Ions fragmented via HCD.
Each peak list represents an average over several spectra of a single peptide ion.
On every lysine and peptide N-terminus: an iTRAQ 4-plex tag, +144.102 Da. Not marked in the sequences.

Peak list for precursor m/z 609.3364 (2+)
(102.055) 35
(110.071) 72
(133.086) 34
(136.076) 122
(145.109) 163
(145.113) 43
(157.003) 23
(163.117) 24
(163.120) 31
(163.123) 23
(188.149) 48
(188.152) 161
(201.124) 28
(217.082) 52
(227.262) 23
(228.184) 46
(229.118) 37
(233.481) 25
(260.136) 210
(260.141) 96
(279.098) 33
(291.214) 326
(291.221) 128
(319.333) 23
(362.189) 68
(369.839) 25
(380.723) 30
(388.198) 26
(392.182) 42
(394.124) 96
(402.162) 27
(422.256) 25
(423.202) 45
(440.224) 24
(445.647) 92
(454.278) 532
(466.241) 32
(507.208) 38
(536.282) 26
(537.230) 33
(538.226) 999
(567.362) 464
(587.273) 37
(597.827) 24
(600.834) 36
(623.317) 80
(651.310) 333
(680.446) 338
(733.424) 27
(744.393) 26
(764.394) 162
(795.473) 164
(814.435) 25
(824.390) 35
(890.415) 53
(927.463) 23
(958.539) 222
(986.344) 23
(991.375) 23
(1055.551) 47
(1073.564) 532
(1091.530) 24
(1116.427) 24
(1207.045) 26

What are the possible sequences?
DYDILYK
Confidence: 0.99

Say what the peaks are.
538.226 -> b3; 454.278 -> y2; 567.362 -> y3; 680.446 -> y4; 651.310 -> b4; 291.214 -> y1; 958.539 -> y6; 260.136 -> b1; 795.473 -> y5; 145.109 -> cleaved tag; 764.394 -> b5; 136.076 -> imm Y; 623.317 -> a4; 423.202 -> b2; 392.182 -> internal-YDI; 229.118 -> internal-DI; 279.098 -> internal-YD; 201.124 -> internal-DI-CO; 927.463 -> b6

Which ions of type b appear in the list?
b1, b2, b3, b4, b5 and b6.

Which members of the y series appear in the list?
y1, y2, y3, y4, y5 and y6.